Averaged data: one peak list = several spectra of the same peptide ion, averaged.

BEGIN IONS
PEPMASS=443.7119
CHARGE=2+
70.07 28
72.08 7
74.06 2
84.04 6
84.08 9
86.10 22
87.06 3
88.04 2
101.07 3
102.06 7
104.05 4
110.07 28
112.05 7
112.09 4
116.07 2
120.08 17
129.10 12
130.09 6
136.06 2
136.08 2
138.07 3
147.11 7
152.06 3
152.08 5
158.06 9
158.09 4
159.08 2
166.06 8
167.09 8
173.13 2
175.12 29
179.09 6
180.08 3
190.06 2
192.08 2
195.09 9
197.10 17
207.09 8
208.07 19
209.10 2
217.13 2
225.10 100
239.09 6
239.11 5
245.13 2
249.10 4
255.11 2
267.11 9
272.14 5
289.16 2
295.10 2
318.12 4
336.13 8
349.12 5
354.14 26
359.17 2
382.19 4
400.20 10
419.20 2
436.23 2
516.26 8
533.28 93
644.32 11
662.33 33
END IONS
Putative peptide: SHEPFNR (confidence 0.99)
Calculated mass: 885.4093 Da; Intensity explained: 71%; Order taken from the database: none
What each peak is: 70.07 is immonium P; 84.04 is immonium E-H2O; 87.06 is immonium N; 102.06 is immonium E; 110.07 is immonium H; 112.09 is immonium R-NH3; 120.08 is immonium F; 158.09 is y1-NH3; 175.12 is y1; 197.10 is a2; 207.09 is b2-H2O; 217.13 is int PF-CO; 225.10 is b2; 239.11 is int HE-CO; 245.13 is int PF; 249.10 is int HE-H2O; 267.11 is int HE; 272.14 is y2-NH3; 289.16 is y2; 336.13 is b3-H2O; 354.14 is b3; 359.17 is int PFN; 400.20 is y6^2; 419.20 is y3-NH3; 436.23 is y3; 516.26 is y4-NH3; 533.28 is y4; 644.32 is y5-H2O; 662.33 is y5

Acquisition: The sample derives from Escherichia coli. The fragmentation method was HCD.